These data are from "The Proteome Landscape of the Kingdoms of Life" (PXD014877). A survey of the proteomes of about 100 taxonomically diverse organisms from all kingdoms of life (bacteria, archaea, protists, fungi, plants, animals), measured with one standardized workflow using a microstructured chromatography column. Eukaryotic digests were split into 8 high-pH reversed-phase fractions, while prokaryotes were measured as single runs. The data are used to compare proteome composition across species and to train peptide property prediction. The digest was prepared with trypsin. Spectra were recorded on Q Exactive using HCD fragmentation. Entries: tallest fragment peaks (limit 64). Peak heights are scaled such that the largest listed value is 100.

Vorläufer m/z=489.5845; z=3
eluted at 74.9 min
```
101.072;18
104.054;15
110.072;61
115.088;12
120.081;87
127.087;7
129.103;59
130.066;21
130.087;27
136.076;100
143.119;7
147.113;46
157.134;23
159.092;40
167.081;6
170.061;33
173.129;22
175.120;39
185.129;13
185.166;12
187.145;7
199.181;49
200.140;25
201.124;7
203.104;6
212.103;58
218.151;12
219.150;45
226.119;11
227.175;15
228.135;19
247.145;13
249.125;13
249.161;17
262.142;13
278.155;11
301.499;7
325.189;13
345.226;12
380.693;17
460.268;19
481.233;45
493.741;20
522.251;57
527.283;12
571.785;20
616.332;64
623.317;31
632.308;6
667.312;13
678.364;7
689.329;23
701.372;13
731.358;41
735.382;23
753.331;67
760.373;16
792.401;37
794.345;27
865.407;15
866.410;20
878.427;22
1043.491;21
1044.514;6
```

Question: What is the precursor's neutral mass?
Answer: It comes to 1465.732 Da, via (m/z − 1.00728) × 3.

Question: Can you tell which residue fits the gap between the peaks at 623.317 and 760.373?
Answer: The match is histidine (H): gap 137.056, residue mass 137.059.

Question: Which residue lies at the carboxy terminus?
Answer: Arginine, symbol R.

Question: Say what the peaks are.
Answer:
136.076 immonium Y
110.072 immonium H
212.103 b2
522.251 y9^2+
175.120 y1
623.317 y5
1043.491 y9
571.785 y10^2+
493.741 y8^2+
380.693 y6^2+
760.373 y6
325.189 b3
345.226 y3

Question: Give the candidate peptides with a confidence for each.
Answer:
1. PNIVGPEHYDVAR (prob. 99%)

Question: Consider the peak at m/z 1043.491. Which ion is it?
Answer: For m/z 1043.491, the assignment is y9: the last 9 residues (GPEHYDVAR), charge 1+.